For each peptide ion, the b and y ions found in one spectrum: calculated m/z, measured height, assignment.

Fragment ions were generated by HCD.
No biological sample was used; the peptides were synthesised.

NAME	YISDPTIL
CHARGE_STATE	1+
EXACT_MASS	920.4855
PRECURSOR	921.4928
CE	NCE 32
MZ           RA           assignment
245.19       43.0         y2
277.15       57.0         b2
364.19       15.0         b3
443.29       100.0        y4
479.21       46.0         b4
677.31       29.0         b6
790.40       22.0         b7

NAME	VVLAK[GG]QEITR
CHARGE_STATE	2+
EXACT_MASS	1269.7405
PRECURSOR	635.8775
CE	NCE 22
MZ           RA           assignment
175.12       7.0          y1
199.14       18.0         b2
276.17       11.0         y2
312.23       12.0         b3
383.27       5.0          b4
389.25       7.0          y3
444.75       6.0          y6^2
480.27       13.0         y7^2
518.29       8.0          y4
536.81       100.0        y8^2
586.34       15.0         y9^2
625.40       10.0         b5
646.35       21.0         y5
753.46       5.0          b6
888.49       21.0         y6
959.53       32.0         y7
995.59       9.0          b8
1072.61      36.0         y8

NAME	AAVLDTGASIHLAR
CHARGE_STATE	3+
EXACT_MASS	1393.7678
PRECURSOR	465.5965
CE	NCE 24
MZ           RA           assignment
143.08       20.0         b2
175.12       2.0          y1
242.15       30.0         b3
246.16       6.0          y2
248.65       1.0          y4^2
348.71       3.0          y6^2
355.23       3.0          b4
359.24       5.0          y3
384.23       3.0          y7^2
412.74       16.0         y8^2
463.26       42.0         y9^2
496.30       15.0         y4
520.78       100.0        y10^2
577.32       90.0         y11^2
609.38       6.0          y5
626.85       30.0         y12^2
662.37       3.0          y13^2
696.42       13.0         y6
767.45       4.0          y7
824.47       10.0         y8
925.52       6.0          y9
1040.55      6.0          y10

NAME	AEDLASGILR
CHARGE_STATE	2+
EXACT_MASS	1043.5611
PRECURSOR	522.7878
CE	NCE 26
MZ           RA           assignment
175.12       5.0          y1
201.09       50.0         b2
288.20       6.0          y2
316.11       68.0         b3
401.29       3.0          y3
422.75       1.0          y8^2
429.20       13.0         b4
458.31       24.0         y4
487.27       1.0          y9^2
500.24       9.0          b5
545.34       75.0         y5
587.27       3.0          b6
616.38       100.0        y6
729.46       27.0         y7
844.49       97.0         y8
973.53       2.0          y9